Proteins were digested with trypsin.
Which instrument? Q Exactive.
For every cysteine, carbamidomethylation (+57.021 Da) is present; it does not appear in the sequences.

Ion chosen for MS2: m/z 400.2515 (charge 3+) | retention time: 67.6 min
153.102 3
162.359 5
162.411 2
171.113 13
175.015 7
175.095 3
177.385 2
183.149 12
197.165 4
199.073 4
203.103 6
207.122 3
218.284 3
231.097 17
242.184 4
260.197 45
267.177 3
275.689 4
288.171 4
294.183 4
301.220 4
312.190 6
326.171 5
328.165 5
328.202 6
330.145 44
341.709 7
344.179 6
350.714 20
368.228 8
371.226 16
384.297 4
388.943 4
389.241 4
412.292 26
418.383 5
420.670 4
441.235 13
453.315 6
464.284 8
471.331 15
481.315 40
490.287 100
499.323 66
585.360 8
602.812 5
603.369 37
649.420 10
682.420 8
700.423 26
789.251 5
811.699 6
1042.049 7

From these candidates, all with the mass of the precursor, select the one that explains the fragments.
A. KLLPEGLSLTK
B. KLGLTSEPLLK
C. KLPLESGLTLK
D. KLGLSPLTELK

Best fit: D
A count of matched b and y ions gives 1 for A, 3 for B, 2 for C and 9 for D.

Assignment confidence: 0.99
Peak annotations: y2 +LK = 260.197, y3 +E = 389.241, y4 +T = 490.287, y5 +L = 603.369, y6 +P = 700.423, y6(2+) = 350.714, b2 +KL = 242.184, b4 +GL = 412.292, b5 +S = 499.323, y3-18 = 371.226, y5-18 = 585.360, y6-18 = 682.420, y6-18(2+) = 341.709, b5-18 = 481.315, a4 = 384.297, a5 = 471.331, LG internal = 171.113, TE-28 internal = 203.103, TE internal = 231.097, PLT-18 internal = 294.183, PLT internal = 312.190, LTE-18 internal = 326.171, LTE internal = 344.179, PLTE internal = 441.235